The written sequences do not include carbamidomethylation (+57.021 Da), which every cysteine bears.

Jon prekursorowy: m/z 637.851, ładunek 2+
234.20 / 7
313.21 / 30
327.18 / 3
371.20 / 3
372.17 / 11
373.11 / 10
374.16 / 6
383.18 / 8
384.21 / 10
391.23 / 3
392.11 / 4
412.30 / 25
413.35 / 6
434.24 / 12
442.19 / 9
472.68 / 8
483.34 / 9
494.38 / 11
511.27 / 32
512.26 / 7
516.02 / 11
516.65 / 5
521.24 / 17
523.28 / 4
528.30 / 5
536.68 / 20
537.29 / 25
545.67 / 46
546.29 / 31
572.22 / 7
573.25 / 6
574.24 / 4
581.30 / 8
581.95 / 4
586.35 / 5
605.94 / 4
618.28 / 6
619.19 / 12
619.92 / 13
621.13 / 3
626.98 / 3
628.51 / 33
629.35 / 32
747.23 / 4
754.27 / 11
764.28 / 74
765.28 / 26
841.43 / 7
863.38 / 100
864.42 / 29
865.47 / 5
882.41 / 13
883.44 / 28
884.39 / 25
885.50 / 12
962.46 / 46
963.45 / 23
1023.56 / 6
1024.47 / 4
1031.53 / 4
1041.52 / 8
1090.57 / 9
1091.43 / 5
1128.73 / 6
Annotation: 234.20 (y2); 434.24 (y4); 521.24 (y5); 764.28 (y7); 863.38 (y8); 962.46 (y9); 1090.57 (y10); 545.67 (y10++); 581.30 (y11++); 313.21 (b3); 412.30 (b4); 511.27 (b5); 754.27 (b7); 841.43 (b8); 1041.52 (b10); 618.28 (y6-H2O); 619.19 (y6-NH3); 747.23 (y7-NH3); 494.38 (b5-NH3); 1023.56 (b10-H2O); 384.21 (a4); 483.34 (a5); 628.51 (precursor-H2O++); 413.35 (b4 13C); 512.26 (b5 13C); 765.28 (y7 13C); 864.42 (y8 13C); 963.45 (y9 13C); 1091.43 (y10 13C)
Top candidate: LAQVVQDSSLSK
Confidence: 99%
Calculated mass: 1273.6878 Da
Bond coverage: 8 of 11
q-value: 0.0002
Measured neutral mass: 1273.687 Da

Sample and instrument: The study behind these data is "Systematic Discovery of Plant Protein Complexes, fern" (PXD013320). Taxonomy: Ceratopteris richardii. The sample: run type: fraction series; material: frond extract; extract: native extract, size exclusion chromatography. Peptides were generated by digestion with trypsin. Data were collected on Orbitrap Fusion. Fragment tolerance: 0.5 m/z.